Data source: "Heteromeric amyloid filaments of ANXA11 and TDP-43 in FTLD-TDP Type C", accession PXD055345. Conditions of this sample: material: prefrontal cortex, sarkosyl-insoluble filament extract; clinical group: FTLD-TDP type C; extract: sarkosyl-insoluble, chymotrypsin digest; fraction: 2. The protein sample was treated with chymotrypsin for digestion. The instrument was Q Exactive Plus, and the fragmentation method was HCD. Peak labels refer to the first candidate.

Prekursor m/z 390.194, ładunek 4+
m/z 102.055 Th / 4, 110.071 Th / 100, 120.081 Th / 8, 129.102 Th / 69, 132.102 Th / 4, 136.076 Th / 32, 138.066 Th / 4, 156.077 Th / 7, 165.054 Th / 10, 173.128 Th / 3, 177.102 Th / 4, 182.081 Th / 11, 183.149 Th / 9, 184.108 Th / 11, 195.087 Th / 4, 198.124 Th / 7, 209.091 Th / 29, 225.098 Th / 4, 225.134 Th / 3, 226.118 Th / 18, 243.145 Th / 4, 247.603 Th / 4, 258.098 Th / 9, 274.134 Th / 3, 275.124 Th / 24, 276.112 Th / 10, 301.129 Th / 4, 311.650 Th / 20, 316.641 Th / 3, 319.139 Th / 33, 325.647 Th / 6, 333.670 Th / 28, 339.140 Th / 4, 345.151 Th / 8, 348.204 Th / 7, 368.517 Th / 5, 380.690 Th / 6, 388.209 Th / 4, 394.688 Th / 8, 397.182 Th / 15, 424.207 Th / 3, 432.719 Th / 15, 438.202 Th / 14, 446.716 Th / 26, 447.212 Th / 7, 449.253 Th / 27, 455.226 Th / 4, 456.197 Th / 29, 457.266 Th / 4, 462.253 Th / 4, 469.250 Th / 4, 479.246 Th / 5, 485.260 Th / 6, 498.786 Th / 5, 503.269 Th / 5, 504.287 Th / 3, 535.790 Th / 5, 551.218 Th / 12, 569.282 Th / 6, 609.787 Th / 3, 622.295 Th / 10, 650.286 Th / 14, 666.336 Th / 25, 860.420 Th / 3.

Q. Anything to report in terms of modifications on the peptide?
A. No reportable modification.

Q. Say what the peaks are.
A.
110.071 Imm-H
319.139 y2+
136.076 Imm-Y
456.197 y3+
333.670 y5++
446.716 b9++
666.336 y5+
275.124 int HH
226.118 b2-NH3+
397.182 b8++
438.202 b4-NH3+
551.218 int PDSHGG
182.081 y1+
348.204 int PIH
569.282 y4+
485.260 int PIHH
368.517 y10+++
225.098 int SH
301.129 y2-H2O+
243.145 b2+
388.209 int IHH
195.087 int HG
339.140 int SHGG
455.226 b4+
225.134 b2-H2O+
609.787 y11++

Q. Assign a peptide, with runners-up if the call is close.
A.
1. NKPDSHGGVPIHHY	firm

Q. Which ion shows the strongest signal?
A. The peak at m/z 110.071 comes from Imm-H, that is, the immonium ion of histidine.

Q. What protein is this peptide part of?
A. Neural cell adhesion molecule 2 (NCAM2, O15394), residues 517 to 530.